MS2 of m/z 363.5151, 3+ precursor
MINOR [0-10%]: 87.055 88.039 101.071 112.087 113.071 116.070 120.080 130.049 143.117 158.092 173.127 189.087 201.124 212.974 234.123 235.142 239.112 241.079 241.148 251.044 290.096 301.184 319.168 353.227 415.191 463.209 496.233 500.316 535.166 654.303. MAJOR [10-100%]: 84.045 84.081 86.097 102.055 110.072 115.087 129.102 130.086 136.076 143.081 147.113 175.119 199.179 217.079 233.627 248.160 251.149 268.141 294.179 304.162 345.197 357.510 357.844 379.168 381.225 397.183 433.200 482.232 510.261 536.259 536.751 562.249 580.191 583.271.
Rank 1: QRLEEEER (confidence 0.98)
Elemental formula: C43H73N15O18; Calculated monoisotopic mass: 1087.5258 Da; Mass error: -2.1 ppm
Ion assignments: 84.045 -> E-H2O immonium | 86.097 -> L/I immonium | 101.071 -> a1 | 102.055 -> E immonium | 112.087 -> R-NH3 immonium | 158.092 -> y1-NH3 | 175.119 -> y1 | 268.141 -> b2-NH3 | 304.162 -> y2 | 357.510 -> precursor-H2O³⁺ | 357.844 -> precursor-NH3³⁺ | 381.225 -> b3-NH3 | 415.191 -> y3-H2O | 433.200 -> y3 | 510.261 -> b4-NH3 | 562.249 -> y4

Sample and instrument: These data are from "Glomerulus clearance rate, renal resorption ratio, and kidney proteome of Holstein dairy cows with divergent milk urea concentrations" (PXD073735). The specimen is from Bos taurus. Experimental condition: strain: German Holstein; material: kidney cortex and medulla; medium: total mixed ration, 15% crude protein. Digestion was done with trypsin. Spectra from Q Exactive HF.